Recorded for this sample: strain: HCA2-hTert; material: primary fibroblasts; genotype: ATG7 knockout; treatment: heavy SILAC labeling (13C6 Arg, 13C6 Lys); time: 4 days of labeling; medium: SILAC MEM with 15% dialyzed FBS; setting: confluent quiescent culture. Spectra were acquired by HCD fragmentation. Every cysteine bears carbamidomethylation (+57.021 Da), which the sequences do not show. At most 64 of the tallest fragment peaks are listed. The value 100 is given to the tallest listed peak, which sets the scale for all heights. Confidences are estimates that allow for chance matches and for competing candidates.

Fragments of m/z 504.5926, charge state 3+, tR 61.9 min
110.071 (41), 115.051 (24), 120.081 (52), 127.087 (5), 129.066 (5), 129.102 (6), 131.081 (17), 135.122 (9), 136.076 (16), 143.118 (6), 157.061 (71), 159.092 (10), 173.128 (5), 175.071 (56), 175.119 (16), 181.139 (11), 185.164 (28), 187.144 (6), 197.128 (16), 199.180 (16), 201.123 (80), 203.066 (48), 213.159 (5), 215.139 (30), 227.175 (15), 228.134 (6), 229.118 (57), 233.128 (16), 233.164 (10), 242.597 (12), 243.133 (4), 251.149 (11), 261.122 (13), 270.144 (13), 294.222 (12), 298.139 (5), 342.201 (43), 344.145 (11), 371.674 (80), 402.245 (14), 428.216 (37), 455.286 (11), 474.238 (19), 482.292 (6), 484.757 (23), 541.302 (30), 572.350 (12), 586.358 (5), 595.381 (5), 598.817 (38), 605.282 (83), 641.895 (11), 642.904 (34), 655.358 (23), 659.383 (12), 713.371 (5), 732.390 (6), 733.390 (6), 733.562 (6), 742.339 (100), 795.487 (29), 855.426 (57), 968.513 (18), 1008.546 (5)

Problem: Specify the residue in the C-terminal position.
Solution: Arginine [R].

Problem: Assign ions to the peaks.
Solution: 742.34 [y(6)] | 605.28 [y(5)] | 201.12 [internal DL-CO] | 371.67 [y(6)++] | 229.12 [internal DL] | 855.43 [y(7)] | 175.07 [a(2)] | 203.07 [b(2)] | 342.20 [internal LDL] | 110.07 [imm H] | 598.82 [y(10)++] | 428.22 [y(7)++] | 541.30 [y(9)++] | 484.76 [y(8)++] | 655.36 [y(11)++] | 474.24 [y(4)] | 968.51 [y(8)] | 175.12 [y(1)] | 199.18 [internal LL-CO] | 227.18 [internal LL] | 455.29 [internal LDLL] | 251.15 [internal LH] | 344.15 [internal DLD] | 298.14 [b(3)-H2O]

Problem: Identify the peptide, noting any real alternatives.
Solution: {"SDLDLLLHMNNAR": "confident"}

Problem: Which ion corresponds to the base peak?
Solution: The ion at m/z 742.339 is y(6), corresponding to the last 6 residues (HMNNAR), charge 1+.

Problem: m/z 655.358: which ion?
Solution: Ion y(11)++ is the peak at m/z 655.358: the last 11 residues (LDLLLHMNNAR), charge 2+.

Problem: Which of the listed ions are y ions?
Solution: y1, y4, y5, y6, y7, y8, y9, y10 and y11.

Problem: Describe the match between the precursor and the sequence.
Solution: Computed m/z 504.5927, giving -0.2 ppm error.